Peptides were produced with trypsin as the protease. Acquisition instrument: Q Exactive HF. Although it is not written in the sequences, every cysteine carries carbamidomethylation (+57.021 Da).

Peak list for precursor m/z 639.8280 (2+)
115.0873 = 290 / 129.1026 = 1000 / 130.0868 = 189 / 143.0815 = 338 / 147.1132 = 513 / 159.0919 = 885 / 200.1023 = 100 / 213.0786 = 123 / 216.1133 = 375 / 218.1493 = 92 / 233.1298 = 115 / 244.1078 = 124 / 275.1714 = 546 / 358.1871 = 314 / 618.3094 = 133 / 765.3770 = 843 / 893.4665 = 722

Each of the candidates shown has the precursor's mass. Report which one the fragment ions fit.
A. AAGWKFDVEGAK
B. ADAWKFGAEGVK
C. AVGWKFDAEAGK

A, which is AAGWKFDVEGAK. The counts of b and y ions that match are 8 for A, 1 for B and 2 for C.

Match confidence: near certain, 99%
Explained peaks: a2 115.0873; y1-H2O 129.1026; y1-NH3 130.0868; b2 143.0815; y1 147.1132; immonium W 159.0919; b3 200.1023; int. GW-CO 216.1133; y2 218.1493; int. GW 244.1078; y3 275.1714; y6 618.3094; y7 765.3770; y8 893.4665